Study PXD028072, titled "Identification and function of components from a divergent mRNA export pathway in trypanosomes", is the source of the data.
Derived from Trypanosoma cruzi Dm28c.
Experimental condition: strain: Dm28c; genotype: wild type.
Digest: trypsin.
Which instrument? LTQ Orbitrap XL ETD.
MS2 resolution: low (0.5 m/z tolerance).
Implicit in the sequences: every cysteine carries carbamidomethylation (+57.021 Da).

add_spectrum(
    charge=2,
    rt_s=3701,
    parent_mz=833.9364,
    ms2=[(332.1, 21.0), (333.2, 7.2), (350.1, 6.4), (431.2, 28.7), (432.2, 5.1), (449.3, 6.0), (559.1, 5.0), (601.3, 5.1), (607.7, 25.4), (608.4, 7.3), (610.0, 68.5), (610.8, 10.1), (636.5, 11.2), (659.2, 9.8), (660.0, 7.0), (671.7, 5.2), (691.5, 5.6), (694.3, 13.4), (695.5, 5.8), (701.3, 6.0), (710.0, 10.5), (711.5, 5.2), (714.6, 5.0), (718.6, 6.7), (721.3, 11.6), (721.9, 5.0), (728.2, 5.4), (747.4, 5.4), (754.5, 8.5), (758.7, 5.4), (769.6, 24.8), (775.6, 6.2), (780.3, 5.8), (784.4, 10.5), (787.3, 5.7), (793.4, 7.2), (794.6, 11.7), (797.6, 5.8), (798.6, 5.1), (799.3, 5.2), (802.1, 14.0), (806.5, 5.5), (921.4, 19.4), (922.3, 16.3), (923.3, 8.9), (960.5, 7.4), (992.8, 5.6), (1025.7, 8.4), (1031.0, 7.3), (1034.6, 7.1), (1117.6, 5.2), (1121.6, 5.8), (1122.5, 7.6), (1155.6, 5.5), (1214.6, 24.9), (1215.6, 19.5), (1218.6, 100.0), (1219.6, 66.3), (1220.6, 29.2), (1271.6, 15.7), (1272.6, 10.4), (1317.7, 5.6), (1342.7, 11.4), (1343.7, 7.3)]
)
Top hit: TFTVPSIQVMQLM[Oxidation]R - weak; TFTVPSIQVM[Oxidation]QLMR - weak
What each peak is (top candidate): b3-H2O at 332.1, b3 at 350.1, b4-H2O at 431.2, b4-H2O isotope at 432.2, b4 at 449.3, y10 2+ at 610.0, y5 at 694.3, y5 isotope at 695.5, y12 2+ at 710.0, y6 at 793.4, y7 at 921.4, y8 at 1034.6, y9 at 1121.6, b11-H2O at 1214.6, y10 at 1218.6, y10 isotope at 1219.6